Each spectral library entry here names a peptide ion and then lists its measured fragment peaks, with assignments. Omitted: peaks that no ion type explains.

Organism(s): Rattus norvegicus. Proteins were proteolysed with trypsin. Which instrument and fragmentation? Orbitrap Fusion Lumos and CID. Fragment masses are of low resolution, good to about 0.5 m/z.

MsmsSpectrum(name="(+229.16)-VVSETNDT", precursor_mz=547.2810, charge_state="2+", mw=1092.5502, mz=[331.22, 428.29, 433.18, 515.32, 538.29, 644.32, 745.43, 859.45, 974.46], h=[0.06, 0.04, 0.02, 0.02, 1.00, 0.07, 0.03, 0.04, 0.04], label=["y3-H2O", "b2", "y4-NH3", "b3", "prec-H2O++", "b4", "b5", "b6", "b7"])
Posterior probability: 0.99